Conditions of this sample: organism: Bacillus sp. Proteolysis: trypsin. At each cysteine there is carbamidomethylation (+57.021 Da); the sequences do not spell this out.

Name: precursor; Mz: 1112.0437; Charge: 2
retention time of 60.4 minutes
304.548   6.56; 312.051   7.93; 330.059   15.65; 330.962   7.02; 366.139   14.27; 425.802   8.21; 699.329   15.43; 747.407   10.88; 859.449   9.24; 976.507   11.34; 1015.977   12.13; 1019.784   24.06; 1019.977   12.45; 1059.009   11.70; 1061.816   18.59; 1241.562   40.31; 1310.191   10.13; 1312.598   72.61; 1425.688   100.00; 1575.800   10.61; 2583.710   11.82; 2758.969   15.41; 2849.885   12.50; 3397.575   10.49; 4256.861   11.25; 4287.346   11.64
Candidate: TTDPLGNVLASEYDANSNLTK, 0.90
Precursor mass error: +1.2 ppm | Matched intensity: 46% | Bonds covered: 4 of 20 | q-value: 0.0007 | Stretches of unproven order: T1-N7, S11-K21
Fragment ions: 699.329 -> b7, 1241.562 -> y11, 1312.598 -> y12, 1425.688 -> y13